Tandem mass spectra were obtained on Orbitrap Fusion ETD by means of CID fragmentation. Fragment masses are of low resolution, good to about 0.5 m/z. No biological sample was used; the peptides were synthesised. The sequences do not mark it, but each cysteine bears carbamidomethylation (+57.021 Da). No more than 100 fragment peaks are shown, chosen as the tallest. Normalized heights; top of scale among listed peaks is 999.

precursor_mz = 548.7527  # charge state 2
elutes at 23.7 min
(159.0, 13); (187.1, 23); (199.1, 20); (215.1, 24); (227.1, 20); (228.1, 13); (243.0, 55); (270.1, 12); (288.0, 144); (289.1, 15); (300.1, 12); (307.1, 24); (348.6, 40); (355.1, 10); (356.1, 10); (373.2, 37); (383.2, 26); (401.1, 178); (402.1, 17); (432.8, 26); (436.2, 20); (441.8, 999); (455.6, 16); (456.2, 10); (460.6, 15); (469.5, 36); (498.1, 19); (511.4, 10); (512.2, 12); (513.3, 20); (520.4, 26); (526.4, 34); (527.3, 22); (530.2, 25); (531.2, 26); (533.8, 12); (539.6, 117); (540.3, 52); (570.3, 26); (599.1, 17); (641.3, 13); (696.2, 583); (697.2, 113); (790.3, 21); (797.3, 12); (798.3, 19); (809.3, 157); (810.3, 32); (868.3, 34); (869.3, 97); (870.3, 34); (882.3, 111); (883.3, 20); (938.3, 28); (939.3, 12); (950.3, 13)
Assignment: TGEIPYECK
Match probability: 0.50
Alternative assignments: TGELPYECK (confidence 0.50)
Precursor neutral mass: 1095.491 Da
Fragment matches for the first candidate:
- 696.2: y5
- 401.1: b4
- 809.3: y6
- 288.0: b3
- 539.6: prec-18(2+)
- 697.2: y5 13C
- 348.6: y5(2+)
- 373.2: a4
- 810.3: y6 13C
- 938.3: y7
- 383.2: b4-18
- 307.1: y2
- 790.3: b7
- 436.2: y3
- 498.1: b5
- 402.1: b4 13C
- 950.3: b8
- 939.3: y7 13C